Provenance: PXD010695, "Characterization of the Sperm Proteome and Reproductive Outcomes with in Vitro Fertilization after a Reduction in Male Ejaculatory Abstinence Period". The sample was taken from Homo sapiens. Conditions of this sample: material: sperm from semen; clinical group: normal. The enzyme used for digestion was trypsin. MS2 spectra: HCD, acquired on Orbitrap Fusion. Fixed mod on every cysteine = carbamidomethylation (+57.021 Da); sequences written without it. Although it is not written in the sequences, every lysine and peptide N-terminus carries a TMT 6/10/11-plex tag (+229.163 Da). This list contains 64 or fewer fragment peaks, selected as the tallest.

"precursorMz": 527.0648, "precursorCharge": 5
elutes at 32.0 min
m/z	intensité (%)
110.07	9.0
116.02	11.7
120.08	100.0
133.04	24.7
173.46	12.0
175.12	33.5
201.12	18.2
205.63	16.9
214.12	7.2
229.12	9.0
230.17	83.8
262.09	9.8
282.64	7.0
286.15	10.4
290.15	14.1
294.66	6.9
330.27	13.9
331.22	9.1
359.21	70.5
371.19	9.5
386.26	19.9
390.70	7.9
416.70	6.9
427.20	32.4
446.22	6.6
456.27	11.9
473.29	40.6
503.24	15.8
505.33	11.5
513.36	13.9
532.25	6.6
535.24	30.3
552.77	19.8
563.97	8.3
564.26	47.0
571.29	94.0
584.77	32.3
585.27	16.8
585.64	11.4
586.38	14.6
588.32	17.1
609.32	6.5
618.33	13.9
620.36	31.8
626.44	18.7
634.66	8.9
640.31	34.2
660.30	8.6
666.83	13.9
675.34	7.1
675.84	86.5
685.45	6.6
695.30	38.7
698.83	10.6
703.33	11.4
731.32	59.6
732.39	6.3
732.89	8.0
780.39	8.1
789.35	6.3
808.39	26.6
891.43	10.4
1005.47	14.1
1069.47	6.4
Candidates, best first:
1. EPDCFKDIVNM[Oxidation]LMHHDR [0.99]
PTMs: oxidation on M11
Mass error: +2.5 ppm
Matched intensity: 80%
Bonds covered: 14 of 16
Source protein: Glycogen phosphorylase, brain form (PYGB, P11216)
Organism: Homo sapiens
Ions assigned:
imm(H) 110.07
imm(F) 120.08
imm(C(cam)) 133.04
y1 175.12
DI-CO internal 201.12
VN internal 214.12
DI internal 229.12
whole tag 230.17
NM[Oxidation] internal 262.09
y4^2 282.64
y2 290.15
a1 331.22
b1 359.21
y3 427.20
b2 456.27
KD internal 473.29
y8-CH4SO^2 503.24
FK internal 505.33
y8^2 535.24
y9-CH4SO^2 552.77
y4 564.26
b3 571.29
y9^2 584.77
KDI internal 586.38
b6-H2O^2 609.32
b6^2 618.33
FKD internal 620.36
b7-H2O^2 666.83
b7^2 675.84
KDIV internal 685.45
y5 695.30
y11^2 698.83
a4 703.33
b4 731.32
b8^2 732.39
b8^2+i 732.89
DCFK internal 780.39
y6 808.39
y7-CH4SO 891.43
y8-CH4SO 1005.47
y8 1069.47